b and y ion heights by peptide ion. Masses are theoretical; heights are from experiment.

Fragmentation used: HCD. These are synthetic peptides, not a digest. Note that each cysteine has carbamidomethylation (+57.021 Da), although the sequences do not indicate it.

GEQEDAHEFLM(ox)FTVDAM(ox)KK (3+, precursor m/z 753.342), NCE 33
147.1128, 43 y1
187.0713, 69 b2
275.2078, 23 y2
315.1299, 29 b3
422.2432, 24 y3
444.1725, 14 b4
478.2495, 17 y8 2+
493.2803, 64 y4
522.2068, 13 b9 2+
551.7672, 16 y9 2+
578.7489, 16 b10 2+
608.3073, 90 y5
652.2666, 18 b11 2+
707.3756, 96 y6
767.2955, 19 b7
808.4233, 81 y7
814.8942, 14 y13 2+
850.4128, 24 y14 2+
896.3381, 41 b8
907.9262, 15 y15 2+
955.4918, 100 y8
972.4475, 27 y16 2+
1043.4065, 74 b9
1102.5271, 25 y9
1156.4906, 64 b10
1215.6112, 14 y10
1303.5260, 22 b11

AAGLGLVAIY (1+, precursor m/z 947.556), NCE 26
200.1030, 2 b3
295.1652, 5 y2
313.1870, 8 b4
366.2024, 2 y3
370.2085, 17 b5
465.2708, 13 y4
483.2926, 68 b6
578.3548, 2 y5
582.3610, 69 b7
635.3763, 24 y6
653.3981, 100 b8
748.4603, 13 y7
766.4822, 36 b9
805.4818, 2 y8

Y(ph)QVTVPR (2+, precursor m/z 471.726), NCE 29
175.1190, 7 y1
272.1717, 59 y2
371.2401, 22 y3
372.0955, 54 b2
471.1639, 11 b3
472.2878, 96 y4
571.3562, 100 y5
572.2116, 4 b4
699.4148, 3 y6